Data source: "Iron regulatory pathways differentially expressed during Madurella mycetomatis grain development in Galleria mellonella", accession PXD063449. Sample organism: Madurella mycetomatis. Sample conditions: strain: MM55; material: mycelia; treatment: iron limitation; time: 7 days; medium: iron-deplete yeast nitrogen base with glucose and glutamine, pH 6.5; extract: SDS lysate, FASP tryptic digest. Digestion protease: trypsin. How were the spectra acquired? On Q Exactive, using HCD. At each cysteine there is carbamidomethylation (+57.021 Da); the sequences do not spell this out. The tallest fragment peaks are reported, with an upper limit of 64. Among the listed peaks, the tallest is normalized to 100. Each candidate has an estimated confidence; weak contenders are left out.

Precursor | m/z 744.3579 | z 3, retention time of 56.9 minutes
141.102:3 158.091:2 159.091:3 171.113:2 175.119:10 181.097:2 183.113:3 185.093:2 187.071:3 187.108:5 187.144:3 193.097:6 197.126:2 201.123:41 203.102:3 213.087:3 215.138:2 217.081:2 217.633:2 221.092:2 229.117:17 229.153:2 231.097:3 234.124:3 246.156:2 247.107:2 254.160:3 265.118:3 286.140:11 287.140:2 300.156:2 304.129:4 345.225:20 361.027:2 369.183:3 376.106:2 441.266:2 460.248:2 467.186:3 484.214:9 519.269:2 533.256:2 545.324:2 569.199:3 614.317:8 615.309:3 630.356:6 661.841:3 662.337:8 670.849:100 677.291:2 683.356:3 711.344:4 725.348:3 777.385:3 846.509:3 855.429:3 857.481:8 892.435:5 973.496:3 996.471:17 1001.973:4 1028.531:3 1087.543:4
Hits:
1) DLGYTEPDPRDDLNGLDVAR | 0.99
Formula: C94H147N27O36 | Cleavages seen: 10 of 19 | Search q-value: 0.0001 | Protein: Homoserine dehydrogenase (MMYC01_202756, A0A175WCR3) | Neutral mass: 2230.052 Da
Fragment assignments: [(158.091, "y1-NH3+"), (171.113, "int LG"), (175.119, "y1+"), (185.093, "int PD-CO"), (193.097, "int GY-CO"), (201.123, "a2+"), (203.102, "int TE-CO"), (213.087, "int PD"), (221.092, "int GY"), (229.117, "b2+"), (231.097, "int TE"), (246.156, "y2+"), (247.107, "int YT-H2O"), (254.160, "int PR"), (265.118, "int YT"), (286.140, "b3+"), (345.225, "y3+"), (460.248, "y4+"), (484.214, "int DPRD"), (630.356, "y6+"), (661.841, "y12-H2O++"), (662.337, "y12-NH3++"), (670.849, "y12++"), (711.344, "int PRDDLN"), (857.481, "y8+"), (1001.973, "y18++"), (1087.543, "y10+")]